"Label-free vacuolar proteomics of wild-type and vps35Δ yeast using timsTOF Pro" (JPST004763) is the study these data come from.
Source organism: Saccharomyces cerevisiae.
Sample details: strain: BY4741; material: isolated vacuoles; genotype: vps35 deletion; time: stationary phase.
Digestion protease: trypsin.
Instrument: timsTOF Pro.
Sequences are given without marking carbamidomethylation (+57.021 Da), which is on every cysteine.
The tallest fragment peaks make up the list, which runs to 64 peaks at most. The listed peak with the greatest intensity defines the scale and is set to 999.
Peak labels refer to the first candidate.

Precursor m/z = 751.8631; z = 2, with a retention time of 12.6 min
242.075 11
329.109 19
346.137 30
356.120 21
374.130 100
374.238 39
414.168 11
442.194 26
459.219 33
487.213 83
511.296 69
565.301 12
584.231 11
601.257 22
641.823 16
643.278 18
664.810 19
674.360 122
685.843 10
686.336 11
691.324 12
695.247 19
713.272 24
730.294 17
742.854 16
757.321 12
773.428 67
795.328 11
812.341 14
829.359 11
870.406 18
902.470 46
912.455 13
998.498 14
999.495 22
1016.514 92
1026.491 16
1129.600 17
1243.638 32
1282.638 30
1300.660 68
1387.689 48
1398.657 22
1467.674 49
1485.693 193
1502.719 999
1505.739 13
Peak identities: {"b3-18": 242.08, "a4": 346.14, "b4-18": 356.12, "b4": 374.13, "y3": 374.24, "a5": 459.22, "b5": 487.21, "y4": 511.30, "y9^2": 565.30, "b6-17": 584.23, "b6": 601.26, "y11-18^2": 641.82, "y5": 674.36, "y12-17^2": 685.84, "b7-17": 713.27, "b7": 730.29, "precursor-18^2": 742.85, "y6": 773.43, "b8-17": 812.34, "b8": 829.36, "y7": 902.47, "y8-18": 998.50, "y8": 1016.51, "y9": 1129.60, "y10": 1243.64, "y11-18": 1282.64, "y11": 1300.66, "y12": 1387.69, "precursor": 1502.72}
Suggested sequence: DSGNINEVYHNLK
Match confidence: high
Formula: C64H99N19O23
Calculated mass: 1501.7161 Da
Precursor error: -3.0 ppm
Share of listed intensity explained: 80%
Backbone bonds with an ion: 10 of 12
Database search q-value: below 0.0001
Organism: Saccharomyces cerevisiae
Residues the ladder does not order: N11-K13